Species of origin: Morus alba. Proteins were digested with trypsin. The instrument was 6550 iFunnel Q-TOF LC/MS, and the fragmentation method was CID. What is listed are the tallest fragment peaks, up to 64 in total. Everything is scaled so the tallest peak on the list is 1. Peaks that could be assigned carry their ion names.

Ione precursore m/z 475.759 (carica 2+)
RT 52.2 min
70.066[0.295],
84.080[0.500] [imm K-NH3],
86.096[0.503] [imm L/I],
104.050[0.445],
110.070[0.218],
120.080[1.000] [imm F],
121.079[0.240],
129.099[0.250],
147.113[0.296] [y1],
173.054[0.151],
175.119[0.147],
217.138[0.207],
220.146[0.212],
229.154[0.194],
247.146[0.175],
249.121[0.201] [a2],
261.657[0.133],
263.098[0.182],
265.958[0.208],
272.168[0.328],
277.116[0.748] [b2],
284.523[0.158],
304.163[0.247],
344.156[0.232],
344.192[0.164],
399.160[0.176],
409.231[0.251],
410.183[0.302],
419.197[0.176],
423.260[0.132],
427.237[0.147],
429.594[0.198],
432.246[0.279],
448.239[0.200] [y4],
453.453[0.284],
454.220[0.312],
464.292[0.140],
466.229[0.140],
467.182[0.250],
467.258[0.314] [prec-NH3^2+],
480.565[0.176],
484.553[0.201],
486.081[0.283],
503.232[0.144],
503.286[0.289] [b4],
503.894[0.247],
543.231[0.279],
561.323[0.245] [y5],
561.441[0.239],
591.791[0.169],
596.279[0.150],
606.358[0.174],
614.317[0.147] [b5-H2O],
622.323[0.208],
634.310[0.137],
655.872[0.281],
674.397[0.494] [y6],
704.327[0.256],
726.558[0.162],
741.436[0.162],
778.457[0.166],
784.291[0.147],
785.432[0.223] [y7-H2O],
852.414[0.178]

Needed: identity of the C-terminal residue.
Lysine (K).

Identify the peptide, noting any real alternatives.
#1 FELLETAK	0.90

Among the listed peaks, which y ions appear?
y1, y4, y5 and y6.

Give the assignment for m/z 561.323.
Ion: y5. m/z: 561.323. Corresponds to the last 5 residues (LETAK), charge 1+.

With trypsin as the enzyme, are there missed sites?
Missed sites: 0.

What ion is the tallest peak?
The ion observed at m/z 120.080 is imm F. It represents the immonium ion of phenylalanine.